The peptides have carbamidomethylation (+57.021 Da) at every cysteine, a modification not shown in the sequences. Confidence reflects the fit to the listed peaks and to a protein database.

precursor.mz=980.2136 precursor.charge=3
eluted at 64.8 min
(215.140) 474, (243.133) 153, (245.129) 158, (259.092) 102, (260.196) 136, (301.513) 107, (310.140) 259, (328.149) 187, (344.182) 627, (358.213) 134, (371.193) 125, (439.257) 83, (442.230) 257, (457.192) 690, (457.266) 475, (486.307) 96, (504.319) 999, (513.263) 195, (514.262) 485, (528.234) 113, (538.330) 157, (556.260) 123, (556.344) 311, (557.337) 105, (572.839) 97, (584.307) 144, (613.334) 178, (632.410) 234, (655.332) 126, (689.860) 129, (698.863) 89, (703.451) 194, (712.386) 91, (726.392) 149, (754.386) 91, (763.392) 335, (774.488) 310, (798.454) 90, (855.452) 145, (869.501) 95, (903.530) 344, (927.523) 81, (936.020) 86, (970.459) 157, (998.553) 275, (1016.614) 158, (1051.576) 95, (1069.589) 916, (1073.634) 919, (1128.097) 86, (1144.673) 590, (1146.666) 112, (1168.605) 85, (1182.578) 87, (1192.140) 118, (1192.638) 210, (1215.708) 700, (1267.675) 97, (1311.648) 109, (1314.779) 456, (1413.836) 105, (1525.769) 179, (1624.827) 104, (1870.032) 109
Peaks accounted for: 260.196: y2 +IK, 504.319: y4 +PF, 632.410: y5 +K, 703.451: y6 +A, 774.488: y7 +A, 903.530: y8 +E, 1016.614: y9 +L, 1073.634: y10 +G, 1144.673: y11 +A, 572.839: y11^2, 1215.708: y12 +A, 1314.779: y13 +V, 1413.836: y14 +V, 1870.032: y18, 1128.097: y23^2, 1192.140: y24^2 +K, 215.140: b2 +TI, 344.182: b3 +E, 457.266: b4 +L, 869.501: b9, 998.553: b10 +E, 1069.589: b11 +A, 698.863: b14^2 +PTE, 1525.769: b15 +E, 763.392: b15^2, 1624.827: b16 +V, 486.307: y4-H2O, 439.257: b4-H2O, 1051.576: b11-H2O, 689.860: b14-H2O^2, 754.386: b15-H2O^2, 243.133: int IE, 245.129: int PF, 259.092: int EE, 310.140: int PTE-H2O, 328.149: int PTE, 358.213: int PFI, 371.193: int AGLE, 457.192: int PTEE, 556.260: int PTEEV, 655.332: int PTEEVV, 1192.638: y24^2 M+1
Sequences that fit:
* TIELVKGGAEAPTEEVVAAGLEAAKPFIK | firm, 99%
Modified residues: none; Monoisotopic mass: 2937.6063 Da; Matched intensity: 78%; Backbone bonds with an ion: 21 of 28; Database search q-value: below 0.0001; Protein match: Polyribonucleotide nucleotidyltransferase (pnp, A0ABY6IDH1); Protein positions: 209-237

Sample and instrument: Organism: Streptomyces peucetius subsp. caesius. The enzyme used for digestion was trypsin. Data were collected with HCD fragmentation on Q Exactive HF.